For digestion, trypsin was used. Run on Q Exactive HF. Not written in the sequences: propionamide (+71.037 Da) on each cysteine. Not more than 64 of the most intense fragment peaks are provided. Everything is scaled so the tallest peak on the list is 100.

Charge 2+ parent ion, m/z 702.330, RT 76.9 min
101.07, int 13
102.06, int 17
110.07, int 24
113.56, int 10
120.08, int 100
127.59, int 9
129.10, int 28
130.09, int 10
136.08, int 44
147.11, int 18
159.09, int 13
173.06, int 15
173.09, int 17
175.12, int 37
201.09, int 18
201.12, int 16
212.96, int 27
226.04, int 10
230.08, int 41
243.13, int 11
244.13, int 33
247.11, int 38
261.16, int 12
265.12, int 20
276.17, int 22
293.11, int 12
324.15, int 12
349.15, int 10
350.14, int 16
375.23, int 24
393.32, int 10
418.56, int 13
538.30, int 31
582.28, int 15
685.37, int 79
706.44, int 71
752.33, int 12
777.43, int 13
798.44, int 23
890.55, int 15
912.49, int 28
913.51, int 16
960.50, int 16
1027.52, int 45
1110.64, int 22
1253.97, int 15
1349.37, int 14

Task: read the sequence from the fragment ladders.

The precursor at m/z 702.330 with charge 2+ has a neutral mass of 1402.645 Da.

y ladder, starting at 19.018 for water plus a proton, read from the C-terminus:
y1 175.12: +156.10 = R
y2 276.17: +101.05 = T
y3 375.23: +99.06 = V
y4 538.30: +163.07 = Y
y5 685.37: +147.07 = F
y6 798.44: +113.07 = L/I
y7 912.49: +114.05 = N
y8 1027.52: +115.03 = D
What remains between the final y ion and the whole peptide (MH+)? 376.13 = an unread stretch

From a start of one proton (1.007), the b ions read from the N-terminal end:
b2 173.06: +172.05 = a gap (could be D + G, in either order)
b3 230.08: +57.02 = G

From b 230.08, y 1027.52 and the neutral mass: 147.06 = F

These steps get as far as [gap 172.05]GFDNLFYVTR, leaving the gaps open. I and L are not distinguished.

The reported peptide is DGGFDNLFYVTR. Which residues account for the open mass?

The gap of 172.05 is DG, calculated 172.048.
Whole peptide: calculated 1402.652 Da, measured 1402.645.

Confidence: high, 99%
Matched peaks:
| m/z | ion |
|---|---|
| 120.08 | imm. F |
| 136.08 | imm. Y |
| 173.06 | b2 |
| 175.12 | y1 |
| 201.12 | int VT |
| 230.08 | b3 |
| 261.16 | int LF |
| 276.17 | y2 |
| 375.23 | y3 |
| 538.30 | y4 |
| 685.37 | y5 |
| 798.44 | y6 |
| 912.49 | y7 |
| 1027.52 | y8 |